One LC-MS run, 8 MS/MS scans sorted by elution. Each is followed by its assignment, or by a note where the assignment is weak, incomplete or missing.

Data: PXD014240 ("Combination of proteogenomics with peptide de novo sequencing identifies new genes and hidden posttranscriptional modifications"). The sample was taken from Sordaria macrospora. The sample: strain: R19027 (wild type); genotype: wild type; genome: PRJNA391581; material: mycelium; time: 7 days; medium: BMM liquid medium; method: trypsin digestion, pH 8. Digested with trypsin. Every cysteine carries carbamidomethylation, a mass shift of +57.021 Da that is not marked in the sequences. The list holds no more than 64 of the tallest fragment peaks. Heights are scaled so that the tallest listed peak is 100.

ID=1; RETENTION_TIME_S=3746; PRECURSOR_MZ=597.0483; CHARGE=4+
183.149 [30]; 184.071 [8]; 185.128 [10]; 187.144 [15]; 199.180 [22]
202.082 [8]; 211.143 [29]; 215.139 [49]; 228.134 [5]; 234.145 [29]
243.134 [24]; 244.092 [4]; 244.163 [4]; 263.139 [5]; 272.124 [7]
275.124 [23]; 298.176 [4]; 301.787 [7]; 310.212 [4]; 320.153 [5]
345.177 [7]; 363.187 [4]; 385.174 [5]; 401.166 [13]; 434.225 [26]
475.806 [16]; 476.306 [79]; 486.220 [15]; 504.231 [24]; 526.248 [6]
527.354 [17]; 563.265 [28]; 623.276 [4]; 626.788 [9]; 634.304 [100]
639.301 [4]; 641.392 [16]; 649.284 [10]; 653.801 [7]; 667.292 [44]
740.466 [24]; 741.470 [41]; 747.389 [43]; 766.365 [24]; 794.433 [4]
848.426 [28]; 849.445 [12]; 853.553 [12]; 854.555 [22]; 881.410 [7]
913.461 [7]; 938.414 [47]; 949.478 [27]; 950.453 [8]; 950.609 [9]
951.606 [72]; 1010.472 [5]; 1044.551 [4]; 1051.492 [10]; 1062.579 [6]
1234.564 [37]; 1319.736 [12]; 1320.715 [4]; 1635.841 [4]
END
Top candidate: HHQTYVN(deam)GLNSALTTIAEAESK (prob. 0.95)
Theoretical neutral mass: 2384.1608 Da; Precursor mass error: +1.4 ppm; Source protein: Superoxide dismutase (SMACR_05700, A0A8S8ZSY2)
What each peak is: {"internal-NS-H2O": 184.071, "internal-AL": 185.128, "internal-LT-CO": 187.144, "internal-NS": 202.082, "internal-LT": 215.139, "internal-LN": 228.134, "y_2": 234.145, "internal-YV": 263.139, "internal-VN(deam)G": 272.124, "b_2": 275.124, "y_3-H2O": 345.177, "y_3": 363.187, "b_3-H2O": 385.174, "internal-AEAE": 401.166, "y_4": 434.225, "b_4-H2O": 486.220, "b_4": 504.231, "b_9^2": 526.248, "y_5": 563.265, "b_11^2": 626.788, "y_6": 634.304, "a_5": 639.301, "b_5-H2O": 649.284, "b_12-NH3^2": 653.801, "b_5": 667.292, "y_7": 747.389, "b_6": 766.365, "y_8": 848.426, "b_8": 938.414, "y_9": 949.478, "y_10-H2O": 1044.551, "b_9": 1051.492, "y_10": 1062.579, "b_11-H2O": 1234.564}

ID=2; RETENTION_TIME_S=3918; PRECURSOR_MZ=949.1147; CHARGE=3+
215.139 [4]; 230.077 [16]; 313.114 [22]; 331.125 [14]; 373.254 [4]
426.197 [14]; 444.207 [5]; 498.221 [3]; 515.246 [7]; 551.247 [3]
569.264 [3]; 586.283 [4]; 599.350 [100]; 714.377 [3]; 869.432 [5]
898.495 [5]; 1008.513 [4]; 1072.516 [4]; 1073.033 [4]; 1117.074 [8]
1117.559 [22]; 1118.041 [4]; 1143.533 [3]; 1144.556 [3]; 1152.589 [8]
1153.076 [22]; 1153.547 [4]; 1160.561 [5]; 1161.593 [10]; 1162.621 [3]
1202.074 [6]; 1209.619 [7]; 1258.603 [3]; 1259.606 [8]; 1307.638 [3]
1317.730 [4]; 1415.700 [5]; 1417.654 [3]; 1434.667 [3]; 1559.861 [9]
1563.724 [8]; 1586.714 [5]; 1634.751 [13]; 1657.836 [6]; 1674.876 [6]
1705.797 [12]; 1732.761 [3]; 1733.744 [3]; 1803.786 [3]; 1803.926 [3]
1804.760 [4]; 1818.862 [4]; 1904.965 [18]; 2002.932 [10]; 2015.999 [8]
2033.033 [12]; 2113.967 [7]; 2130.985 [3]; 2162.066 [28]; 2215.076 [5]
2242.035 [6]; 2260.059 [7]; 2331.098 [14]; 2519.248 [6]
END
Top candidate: NDTLAAEQTEDLERPPS(ph)AIDPEVVR (prob. 0.95)
Theoretical neutral mass: 2844.3179 Da; Precursor mass error: +1.5 ppm; Source protein: Uncharacterized protein (SMACR_01089, A0A8S8ZFK4)
What each peak is: {"internal-TL": 215.139, "b_2": 230.077, "b_3-H2O": 313.114, "b_3": 331.125, "y_3": 373.254, "b_4-H2O": 426.197, "b_4": 444.207, "b_5-NH3": 498.221, "b_5": 515.246, "b_6-NH3": 569.264, "b_6": 586.283, "y_5": 599.350, "y_6": 714.377, "y_8": 898.495, "y_20-H3PO4^2": 1117.074, "y_10-H2O": 1144.556, "y_21-H3PO4^2": 1152.589, "y_11": 1259.606, "y_12-H3PO4": 1317.730, "y_12": 1415.700, "y_14-H3PO4": 1559.861, "b_14": 1586.714, "y_14": 1657.836, "y_15-H3PO4": 1674.876, "y_16-H3PO4": 1803.926, "y_17-H3PO4": 1904.965, "y_17": 2002.932, "y_18-H3PO4": 2033.033, "b_19-H2O": 2113.967, "y_18": 2130.985, "y_19-H3PO4": 2162.066, "y_19-H2O": 2242.035, "y_19": 2260.059, "y_20": 2331.098}

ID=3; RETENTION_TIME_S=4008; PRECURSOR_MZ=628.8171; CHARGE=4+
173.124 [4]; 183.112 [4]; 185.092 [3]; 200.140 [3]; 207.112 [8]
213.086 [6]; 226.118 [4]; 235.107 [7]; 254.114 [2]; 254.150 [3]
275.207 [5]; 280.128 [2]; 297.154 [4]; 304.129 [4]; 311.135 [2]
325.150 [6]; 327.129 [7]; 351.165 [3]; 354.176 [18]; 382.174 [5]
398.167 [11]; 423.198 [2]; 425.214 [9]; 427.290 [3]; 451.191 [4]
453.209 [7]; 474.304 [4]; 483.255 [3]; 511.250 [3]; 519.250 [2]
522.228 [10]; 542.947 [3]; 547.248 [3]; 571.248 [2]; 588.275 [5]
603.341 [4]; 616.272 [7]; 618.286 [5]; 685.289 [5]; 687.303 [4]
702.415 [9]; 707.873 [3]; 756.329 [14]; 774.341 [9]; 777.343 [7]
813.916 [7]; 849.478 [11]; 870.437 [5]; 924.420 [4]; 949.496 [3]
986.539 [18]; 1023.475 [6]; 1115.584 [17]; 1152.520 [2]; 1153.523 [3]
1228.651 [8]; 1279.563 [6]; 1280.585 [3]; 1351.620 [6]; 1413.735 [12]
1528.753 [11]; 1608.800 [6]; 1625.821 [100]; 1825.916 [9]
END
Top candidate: GAN(-nh3)GVAYASLPDNAIEHFVEQAKK (prob. 0.70); alternatively none of these (prob. 0.30)
What each peak is: {"internal-PD-CO": 185.092, "internal-AK": 200.140, "internal-AY-CO": 207.112, "internal-PD": 213.086, "internal-AY": 235.107, "internal-N(-nh3)GV": 254.114, "y_2": 275.207, "internal-AN(-nh3)GV": 325.150, "internal-PDN": 327.129, "a_5": 354.176, "b_5": 382.174, "internal-PDNA": 398.167, "a_6": 425.214, "b_6": 453.209, "y_4": 474.304, "internal-PDNAI": 511.250, "a_7": 588.275, "y_5": 603.341, "b_7": 616.272, "b_8": 687.303, "y_6": 702.415, "b_9-H2O": 756.329, "b_9": 774.341, "y_7": 849.478, "y_8": 986.539, "y_9": 1115.584, "y_10": 1228.651, "y_12": 1413.735, "y_13": 1528.753, "y_14-NH3": 1608.800, "y_14": 1625.821, "y_16": 1825.916}

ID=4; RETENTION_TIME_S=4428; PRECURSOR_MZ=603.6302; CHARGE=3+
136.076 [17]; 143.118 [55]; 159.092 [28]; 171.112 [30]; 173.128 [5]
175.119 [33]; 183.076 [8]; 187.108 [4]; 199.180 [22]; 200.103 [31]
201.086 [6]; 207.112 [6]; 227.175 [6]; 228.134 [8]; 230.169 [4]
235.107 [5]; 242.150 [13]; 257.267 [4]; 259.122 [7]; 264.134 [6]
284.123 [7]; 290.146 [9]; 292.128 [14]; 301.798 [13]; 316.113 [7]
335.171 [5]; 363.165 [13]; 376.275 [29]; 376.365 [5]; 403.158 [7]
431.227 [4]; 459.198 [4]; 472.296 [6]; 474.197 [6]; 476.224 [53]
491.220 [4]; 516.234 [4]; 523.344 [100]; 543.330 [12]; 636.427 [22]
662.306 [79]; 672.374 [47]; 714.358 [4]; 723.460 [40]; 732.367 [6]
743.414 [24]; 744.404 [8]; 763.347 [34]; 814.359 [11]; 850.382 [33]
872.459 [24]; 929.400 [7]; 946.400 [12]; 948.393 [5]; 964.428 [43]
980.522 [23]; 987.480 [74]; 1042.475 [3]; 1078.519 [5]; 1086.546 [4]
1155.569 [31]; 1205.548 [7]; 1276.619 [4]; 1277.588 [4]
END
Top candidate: GIAQYAGALNSTWWDR (prob. 0.99)
Theoretical neutral mass: 1807.8642 Da; Precursor mass error: +2.5 ppm; Source protein: Vacuolar aminopeptidase 1 (SMACR_04402, A0A8S8ZKZ4)
What each peak is: {"imm(Y)": 136.076, "a_2": 143.118, "imm(W)": 159.092, "b_2": 171.112, "y_1": 175.119, "internal-AQ": 200.103, "internal-YA-CO": 207.112, "internal-LN": 228.134, "internal-YA": 235.107, "b_3": 242.150, "internal-QY-CO": 264.134, "y_2": 290.146, "internal-QY": 292.128, "internal-AQY": 363.165, "y_3-NH3": 459.198, "y_3": 476.224, "y_4": 662.306, "b_8-H2O": 714.358, "b_8": 732.367, "y_5": 763.347, "y_6": 850.382, "y_7": 964.428}

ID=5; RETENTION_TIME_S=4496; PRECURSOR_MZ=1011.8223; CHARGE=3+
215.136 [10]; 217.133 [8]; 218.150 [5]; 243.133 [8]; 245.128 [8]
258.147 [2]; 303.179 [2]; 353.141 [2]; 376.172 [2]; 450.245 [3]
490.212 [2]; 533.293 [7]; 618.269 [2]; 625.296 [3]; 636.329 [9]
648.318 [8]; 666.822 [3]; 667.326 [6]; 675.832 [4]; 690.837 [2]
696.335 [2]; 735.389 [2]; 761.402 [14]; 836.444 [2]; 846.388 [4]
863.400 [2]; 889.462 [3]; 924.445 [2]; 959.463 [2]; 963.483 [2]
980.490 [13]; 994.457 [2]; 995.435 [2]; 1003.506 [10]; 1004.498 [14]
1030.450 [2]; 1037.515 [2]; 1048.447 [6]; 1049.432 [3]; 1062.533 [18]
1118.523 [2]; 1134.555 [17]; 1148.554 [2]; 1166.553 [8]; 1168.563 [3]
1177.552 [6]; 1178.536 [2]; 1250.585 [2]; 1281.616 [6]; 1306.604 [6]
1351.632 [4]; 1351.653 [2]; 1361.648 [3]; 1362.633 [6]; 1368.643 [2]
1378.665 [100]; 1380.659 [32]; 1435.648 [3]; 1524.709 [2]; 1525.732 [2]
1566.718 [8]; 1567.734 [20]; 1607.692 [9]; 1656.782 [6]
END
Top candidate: ELVD(-h2o)GQKEVGETTVGMPFMNQLDSDIAK (prob. 0.70); alternatively ELVDGQKE(-h2o)VGETTVGMPFMNQLDSDIAK (prob. 0.10); alternatively none of these (prob. 0.20)
What each peak is under the best match: {"a_2": 215.136, "internal-PF-CO": 217.133, "y_2": 218.150, "b_2": 243.133, "internal-PF": 245.128, "y_5-H2O^2": 258.147, "internal-PFMN": 490.212, "y_5": 533.293, "internal-PFMNQ": 618.269, "b_12-H2O^2": 625.296, "y_6": 648.318, "b_13-H2O^2": 675.832, "y_7": 761.402, "y_8": 889.462, "b_9-NH3": 963.483, "b_9": 980.490, "y_9": 1003.506, "b_10": 1037.515, "y_10": 1134.555, "b_11-H2O": 1148.554, "b_11": 1166.553, "b_12-NH3": 1250.585, "y_11": 1281.616, "b_13-NH3": 1351.632, "y_12-NH3": 1361.648, "b_13": 1368.643, "y_12": 1378.665, "b_27-NH3^2": 1435.648, "y_14": 1566.718}

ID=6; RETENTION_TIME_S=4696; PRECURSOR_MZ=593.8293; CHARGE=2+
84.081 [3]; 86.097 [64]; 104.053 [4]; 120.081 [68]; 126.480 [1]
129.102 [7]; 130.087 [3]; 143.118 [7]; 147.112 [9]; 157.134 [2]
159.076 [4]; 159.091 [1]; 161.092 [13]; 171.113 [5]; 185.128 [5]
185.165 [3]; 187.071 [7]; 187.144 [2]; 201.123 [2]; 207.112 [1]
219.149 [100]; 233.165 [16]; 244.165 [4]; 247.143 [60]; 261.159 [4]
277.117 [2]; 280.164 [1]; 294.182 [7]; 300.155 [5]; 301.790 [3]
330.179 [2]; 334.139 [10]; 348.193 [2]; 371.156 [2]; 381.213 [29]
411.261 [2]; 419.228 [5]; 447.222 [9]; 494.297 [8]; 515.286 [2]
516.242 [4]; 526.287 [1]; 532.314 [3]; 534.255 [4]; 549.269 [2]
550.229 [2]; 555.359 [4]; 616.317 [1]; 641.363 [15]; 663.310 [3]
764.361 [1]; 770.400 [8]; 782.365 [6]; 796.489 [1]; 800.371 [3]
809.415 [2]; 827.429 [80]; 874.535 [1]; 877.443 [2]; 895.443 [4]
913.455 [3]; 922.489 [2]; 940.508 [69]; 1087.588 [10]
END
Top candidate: VFIGEFISFK (prob. 0.99)
Theoretical neutral mass: 1185.6434 Da; Precursor mass error: +0.5 ppm; Source protein: Glutamate pyruvate transaminase (SMACR_06144, A0A8S8ZJI5)
What each peak is: {"imm(K-NH3)": 84.081, "imm(L/I)": 86.097, "imm(F)": 120.081, "y_1-H2O": 129.102, "y_1-NH3": 130.087, "internal-IG-CO": 143.118, "y_1": 147.112, "internal-GE-CO": 159.076, "internal-IG": 171.113, "internal-GE": 187.071, "internal-IS": 201.123, "a_2": 219.149, "internal-FI-CO": 233.165, "b_2": 247.143, "internal-FI": 261.159, "internal-EF": 277.117, "y_2": 294.182, "internal-IGE": 300.155, "internal-FIS-H2O": 330.179, "internal-GEF": 334.139, "internal-FIS": 348.193, "y_3": 381.213, "internal-FIGE": 447.222, "y_4": 494.297, "y_5": 641.363, "y_6": 770.400, "y_7-H2O": 809.415, "y_7": 827.429, "y_8": 940.508, "y_9": 1087.588}

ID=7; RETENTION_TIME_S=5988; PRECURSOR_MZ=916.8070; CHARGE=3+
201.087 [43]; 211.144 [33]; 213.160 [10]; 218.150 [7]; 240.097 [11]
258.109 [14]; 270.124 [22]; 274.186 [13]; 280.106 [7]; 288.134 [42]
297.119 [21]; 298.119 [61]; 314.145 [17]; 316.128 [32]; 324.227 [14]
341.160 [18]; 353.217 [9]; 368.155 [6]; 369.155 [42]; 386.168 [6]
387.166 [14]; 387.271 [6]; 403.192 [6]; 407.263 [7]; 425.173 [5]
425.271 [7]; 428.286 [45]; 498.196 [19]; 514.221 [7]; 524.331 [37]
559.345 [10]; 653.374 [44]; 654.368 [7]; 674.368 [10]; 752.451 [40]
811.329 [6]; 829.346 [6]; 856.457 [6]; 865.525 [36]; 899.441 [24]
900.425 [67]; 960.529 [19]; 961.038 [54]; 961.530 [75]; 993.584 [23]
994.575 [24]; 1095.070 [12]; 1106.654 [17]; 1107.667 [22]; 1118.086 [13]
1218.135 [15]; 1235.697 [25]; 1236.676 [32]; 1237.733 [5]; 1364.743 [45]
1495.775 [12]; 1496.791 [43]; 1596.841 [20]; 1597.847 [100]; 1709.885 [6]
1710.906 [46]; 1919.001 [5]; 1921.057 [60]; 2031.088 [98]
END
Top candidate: EWAEGQQPIITMEELQLVEHIVR (prob. 0.99)
Theoretical neutral mass: 2747.3953 Da; Precursor mass error: +1.4 ppm; Source protein: Amine oxidase (SMACR_00731, A0A8S9A3S4)
What each peak is: {"internal-AE": 201.087, "internal-PI": 211.144, "internal-LV": 213.160, "internal-AEG-H2O": 240.097, "internal-AEG": 258.109, "y_2": 274.186, "a_2": 288.134, "b_2-H2O": 298.119, "internal-GQQ": 314.145, "b_2": 316.128, "internal-PII": 324.227, "b_3-H2O": 369.155, "internal-AEGQ": 386.168, "b_3": 387.166, "y_3": 387.271, "b_4-H2O": 498.196, "y_4": 524.331, "y_5": 653.374, "y_11-NH3^2": 674.368, "y_6": 752.451, "b_7-H2O": 811.329, "b_7": 829.346, "y_7": 865.525, "y_16^2": 960.529, "y_8": 993.584, "y_9": 1106.654, "y_9+i": 1107.667, "y_10": 1235.697, "y_11": 1364.743, "y_12": 1495.775, "y_13": 1596.841, "y_17-NH3": 2031.088}

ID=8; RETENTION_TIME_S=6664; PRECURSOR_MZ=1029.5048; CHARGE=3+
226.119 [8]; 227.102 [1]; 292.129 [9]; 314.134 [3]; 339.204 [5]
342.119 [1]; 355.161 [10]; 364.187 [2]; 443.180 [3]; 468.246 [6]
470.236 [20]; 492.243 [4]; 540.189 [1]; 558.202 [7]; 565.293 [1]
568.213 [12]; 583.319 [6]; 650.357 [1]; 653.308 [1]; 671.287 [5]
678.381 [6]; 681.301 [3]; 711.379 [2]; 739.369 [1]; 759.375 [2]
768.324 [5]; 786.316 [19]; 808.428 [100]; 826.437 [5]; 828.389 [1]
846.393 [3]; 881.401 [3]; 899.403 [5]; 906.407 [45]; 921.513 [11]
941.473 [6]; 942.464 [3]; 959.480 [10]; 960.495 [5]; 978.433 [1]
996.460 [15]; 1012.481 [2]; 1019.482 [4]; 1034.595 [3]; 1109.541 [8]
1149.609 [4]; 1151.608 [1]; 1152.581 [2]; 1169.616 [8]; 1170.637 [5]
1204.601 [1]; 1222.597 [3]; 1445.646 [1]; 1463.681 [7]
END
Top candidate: TVYQPEQLPLPTDEDLDLLPQLPES(ph)R (prob. 0.98)
Theoretical neutral mass: 3085.4897 Da; Precursor mass error: +0.9 ppm; Source protein: Involucrin repeat protein (SMACR_04816, A0A8S8ZXQ8)
What each peak is: {"internal-QP": 226.119, "internal-PE": 227.102, "internal-YQ": 292.129, "internal-PTD": 314.134, "internal-QLP": 339.204, "y_2": 342.119, "internal-QPE": 355.161, "b_3": 364.187, "internal-PTDE": 443.180, "internal-PEQL": 468.246, "y_4-H3PO4": 470.236, "b_4": 492.243, "internal-PTDED": 558.202, "internal-PEQLP": 565.293, "y_4": 568.213, "y_5-H3PO4": 583.319, "internal-PLPTDE": 653.308, "internal-PTDEDL": 671.287, "internal-PEQLPL": 678.381, "y_5": 681.301, "y_6-H3PO4": 711.379, "y_7-H3PO4": 808.428, "b_7-H2O": 828.389, "b_7": 846.393, "y_7": 906.407, "y_8-H3PO4": 921.513, "b_8-H2O": 941.473, "b_8-NH3": 942.464, "b_8": 959.480, "y_8": 1019.482, "y_9-H3PO4": 1034.595, "b_10-H2O": 1151.608, "b_10-NH3": 1152.581, "b_10": 1169.616}